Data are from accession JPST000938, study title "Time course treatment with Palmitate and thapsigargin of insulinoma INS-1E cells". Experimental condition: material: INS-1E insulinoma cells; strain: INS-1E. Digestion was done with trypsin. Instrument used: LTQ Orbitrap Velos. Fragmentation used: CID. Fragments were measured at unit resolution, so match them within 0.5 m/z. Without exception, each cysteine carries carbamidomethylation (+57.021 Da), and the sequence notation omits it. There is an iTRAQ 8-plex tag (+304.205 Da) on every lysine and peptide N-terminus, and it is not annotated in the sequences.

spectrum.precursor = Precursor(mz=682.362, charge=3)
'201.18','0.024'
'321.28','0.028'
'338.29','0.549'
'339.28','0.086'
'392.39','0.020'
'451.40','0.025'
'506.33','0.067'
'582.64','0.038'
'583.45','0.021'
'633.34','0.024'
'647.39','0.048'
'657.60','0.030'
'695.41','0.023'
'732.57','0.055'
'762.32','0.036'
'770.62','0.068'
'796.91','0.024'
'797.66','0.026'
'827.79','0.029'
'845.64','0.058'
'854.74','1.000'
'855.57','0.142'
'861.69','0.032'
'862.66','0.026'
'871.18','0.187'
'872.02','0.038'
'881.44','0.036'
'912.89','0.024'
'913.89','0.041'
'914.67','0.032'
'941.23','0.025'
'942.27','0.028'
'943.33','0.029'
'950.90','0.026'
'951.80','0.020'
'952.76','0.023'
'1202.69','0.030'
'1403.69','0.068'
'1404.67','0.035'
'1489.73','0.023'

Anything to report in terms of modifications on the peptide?
No modifications to list.

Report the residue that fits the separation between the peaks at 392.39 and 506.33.
The distance between the peaks is 113.94, which fits the residue mass of asparagine (N), 114.04.

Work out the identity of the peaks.
338.29 y2+ +YR, 695.41 y5+ +IED, 881.44 y7+ +GE, 657.60 y8++ +K, 770.62 y10++ +PE, 827.79 y11++ +N, 392.39 b1+ +S, 506.33 b2+ +N, 854.74 b10++, 321.28 y2-NH3+, 845.64 b10-H2O++

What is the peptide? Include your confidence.
SNPEKGEIEDYR
Probability: 99%

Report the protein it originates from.
Polyribonucleotide nucleotidyltransferase 1, mitochondrial (Pnpt1, G3V6G7, Rattus norvegicus), residues 517 to 528.

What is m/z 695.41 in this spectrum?
It is y5+ at m/z 695.41: the last 5 residues (IEDYR), charge 1+.